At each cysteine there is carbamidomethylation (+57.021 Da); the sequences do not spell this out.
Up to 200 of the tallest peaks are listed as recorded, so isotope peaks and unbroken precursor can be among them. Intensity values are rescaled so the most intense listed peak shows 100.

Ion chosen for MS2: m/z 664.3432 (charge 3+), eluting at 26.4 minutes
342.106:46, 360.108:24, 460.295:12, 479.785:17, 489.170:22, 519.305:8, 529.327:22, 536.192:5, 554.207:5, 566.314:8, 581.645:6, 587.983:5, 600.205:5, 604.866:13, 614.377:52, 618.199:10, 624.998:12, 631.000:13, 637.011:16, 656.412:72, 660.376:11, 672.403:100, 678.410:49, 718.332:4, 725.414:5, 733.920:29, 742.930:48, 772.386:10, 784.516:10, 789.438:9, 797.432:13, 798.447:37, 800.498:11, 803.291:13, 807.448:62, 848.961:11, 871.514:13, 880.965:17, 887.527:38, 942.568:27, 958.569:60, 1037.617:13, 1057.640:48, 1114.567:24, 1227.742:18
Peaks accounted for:
672.403,y6
807.448,y15^2+
958.569,y9
614.377,y12^2+
678.410,y13^2+
1057.640,y10
742.930,y14^2+
887.527,y8
798.447,y15-H2O^2+
733.920,y14-H2O^2+
489.170,b4-H2O
529.327,y10^2+
1227.742,y12
880.965,y16^2+
479.785,y9^2+
803.291,b7-H2O
460.295,y4
848.961,y16-CH4SO^2+
800.498,y7
618.199,b5-H2O
Suggested sequence: ETM[Oxidation]EEQGLVASKP[Oxidation]VAITR
Confidence: medium
Observed mass: 1990.008 Da

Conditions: Sample from Arabidopsis thaliana. Sample details: strain: Col-0; time: 2.5 weeks growth; medium: soil, 16 hour photoperiod. The digestion used trypsin. The data come from Q Exactive.